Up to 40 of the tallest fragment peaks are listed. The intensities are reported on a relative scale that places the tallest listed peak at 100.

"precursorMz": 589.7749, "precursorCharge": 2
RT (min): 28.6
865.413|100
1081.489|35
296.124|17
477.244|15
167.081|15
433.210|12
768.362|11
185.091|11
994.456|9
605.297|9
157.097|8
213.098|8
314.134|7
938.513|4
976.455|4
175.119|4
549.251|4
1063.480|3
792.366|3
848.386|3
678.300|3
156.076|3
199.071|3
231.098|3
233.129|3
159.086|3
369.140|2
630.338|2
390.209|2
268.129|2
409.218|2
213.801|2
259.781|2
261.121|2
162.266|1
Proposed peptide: PSEPYQSQSR
Chance of being right: 99%
Formula: C49H75N15O19
Theoretical neutral mass: 1177.5364 Da
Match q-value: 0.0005
Peptide ends: one end was not made by the enzyme
Annotated peaks: y1 175.119 | y3 390.209 | y4 477.244 | y5 605.297 | y6 768.362 | y7 865.413 | y7^2 433.210 | y8 994.456 | y9 1081.489 | b2 185.091 | b3 314.134 | y7-17 848.386 | y9-18 1063.480 | b2-18 167.081 | b3-18 296.124 | a2 157.097 | internal PY-28 233.129 | internal PY 261.121

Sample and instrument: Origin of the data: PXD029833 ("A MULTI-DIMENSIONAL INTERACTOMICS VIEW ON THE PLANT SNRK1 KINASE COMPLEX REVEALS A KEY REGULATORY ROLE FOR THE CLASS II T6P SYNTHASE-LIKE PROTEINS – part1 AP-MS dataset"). The sample material stems from Arabidopsis thaliana. Cleaved with trypsin.